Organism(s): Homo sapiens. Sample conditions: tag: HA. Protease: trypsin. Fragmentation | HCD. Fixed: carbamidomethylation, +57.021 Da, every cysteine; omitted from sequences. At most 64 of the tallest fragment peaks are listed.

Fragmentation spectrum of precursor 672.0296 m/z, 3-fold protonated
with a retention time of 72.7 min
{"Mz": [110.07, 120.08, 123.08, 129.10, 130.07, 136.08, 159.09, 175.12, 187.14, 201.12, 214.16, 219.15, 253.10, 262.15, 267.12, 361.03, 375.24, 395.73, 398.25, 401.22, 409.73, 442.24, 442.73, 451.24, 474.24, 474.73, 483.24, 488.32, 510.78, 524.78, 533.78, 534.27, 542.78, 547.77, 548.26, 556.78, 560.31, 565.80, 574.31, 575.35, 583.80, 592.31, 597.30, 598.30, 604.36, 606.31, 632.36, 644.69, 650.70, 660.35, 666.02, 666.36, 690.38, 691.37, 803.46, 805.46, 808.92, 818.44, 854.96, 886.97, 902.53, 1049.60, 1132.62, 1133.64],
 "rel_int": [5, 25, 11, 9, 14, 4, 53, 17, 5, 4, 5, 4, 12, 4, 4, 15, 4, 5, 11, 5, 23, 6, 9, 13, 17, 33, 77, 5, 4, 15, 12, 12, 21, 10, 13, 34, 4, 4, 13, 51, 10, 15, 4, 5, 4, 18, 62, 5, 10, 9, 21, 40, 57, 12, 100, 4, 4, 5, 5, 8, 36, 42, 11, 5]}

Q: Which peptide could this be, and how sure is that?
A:
  QIRPHWM[+15.9949]FVLDSLLSR, probability 99%

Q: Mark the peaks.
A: y1 at 175.12, y2 at 262.15, y3 at 375.24, y4 at 488.32, y5 at 575.35, y6 at 690.38, y7 at 803.46, y8 at 902.53, y9 at 1049.60, y13^2+ at 808.92, y14^2+ at 886.97, b3 at 398.25, b5 at 632.36, b6 at 818.44, b6^2+ at 409.73, b7^2+ at 483.24, b8^2+ at 556.78, b9^2+ at 606.31, y14-CH4SO^2+ at 854.96, b7-H2O^2+ at 474.24, b7-NH3^2+ at 474.73, b8-H2O^2+ at 547.77, b8-NH3^2+ at 548.26, a2 at 214.16, parent-CH4SO^3+ at 650.70, parent-H2O^3+ at 666.02, parent-NH3^3+ at 666.36, SL internal at 201.12, immonium H at 110.07, immonium F at 120.08, immonium W at 159.09

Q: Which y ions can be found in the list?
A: y1, y2, y3, y4, y5, y6, y7, y8, y9, y13 and y14.

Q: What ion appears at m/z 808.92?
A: For m/z 808.92, the assignment is y13^2+: the last 13 residues (PHWMFVLDSLLSR), charge 2+.

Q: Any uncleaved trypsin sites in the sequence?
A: There are none.

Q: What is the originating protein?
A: Mitogen-activated protein kinase kinase kinase 6 (MAP3K6, O95382), residues 1095 to 1110.